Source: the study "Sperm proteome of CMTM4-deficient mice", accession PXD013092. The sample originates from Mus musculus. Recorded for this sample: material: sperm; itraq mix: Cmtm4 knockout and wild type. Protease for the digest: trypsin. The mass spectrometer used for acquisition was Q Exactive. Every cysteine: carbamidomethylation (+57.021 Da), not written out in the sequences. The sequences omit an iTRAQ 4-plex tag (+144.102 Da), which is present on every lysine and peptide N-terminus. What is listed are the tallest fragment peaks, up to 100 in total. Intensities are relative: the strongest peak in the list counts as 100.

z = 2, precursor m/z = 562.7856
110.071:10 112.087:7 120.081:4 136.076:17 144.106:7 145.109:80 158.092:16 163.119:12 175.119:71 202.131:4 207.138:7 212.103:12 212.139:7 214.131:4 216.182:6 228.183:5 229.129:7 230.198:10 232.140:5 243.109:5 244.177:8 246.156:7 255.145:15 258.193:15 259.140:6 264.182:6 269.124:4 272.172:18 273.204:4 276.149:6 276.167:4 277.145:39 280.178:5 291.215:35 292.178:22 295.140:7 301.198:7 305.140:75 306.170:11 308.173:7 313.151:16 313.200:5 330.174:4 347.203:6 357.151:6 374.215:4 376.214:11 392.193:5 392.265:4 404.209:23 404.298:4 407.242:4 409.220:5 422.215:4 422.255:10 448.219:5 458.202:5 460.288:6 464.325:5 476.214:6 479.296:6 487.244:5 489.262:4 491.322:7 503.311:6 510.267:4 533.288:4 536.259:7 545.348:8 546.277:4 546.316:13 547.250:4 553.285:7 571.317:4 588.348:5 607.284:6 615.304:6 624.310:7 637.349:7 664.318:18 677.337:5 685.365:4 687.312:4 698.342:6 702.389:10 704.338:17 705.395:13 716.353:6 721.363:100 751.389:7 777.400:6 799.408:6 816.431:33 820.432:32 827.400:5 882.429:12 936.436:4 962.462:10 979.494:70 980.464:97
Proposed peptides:
  CVPNTYAR | 99%
Modifications: only the fixed ones
Theoretical neutral mass: 1123.5566 Da
Share of listed intensity explained: 44%
Bond coverage: 7 of 7
Protein match: Disintegrin and metalloproteinase domain-containing protein 5 (Adam5, Q3TTE0)
Measured neutral mass: 1123.557 Da
Specificity: one end was not made by the enzyme
Fragment assignments: y(1) at 175.119, y(2) at 246.156, y(3) at 409.220, y(4) at 510.267, y(5) at 624.310, y(6) at 721.363, y(7) at 820.432, b(1) at 305.140, b(2) at 404.209, b(4) at 615.304, b(5) at 716.353, y(1)-NH3 at 158.092, y(2)-NH3 at 229.129, y(3)-NH3 at 392.193, y(5)-NH3 at 607.284, y(6)-NH3 at 704.338, b(5)-H2O at 698.342, a(1) at 277.145, a(2) at 376.214, internal PNT-H2O at 295.140, internal PNT at 313.151, internal PNTY at 476.214, internal PNTYA at 547.250, R-NH3 immonium at 112.087, Y immonium at 136.076, whole tag at 145.109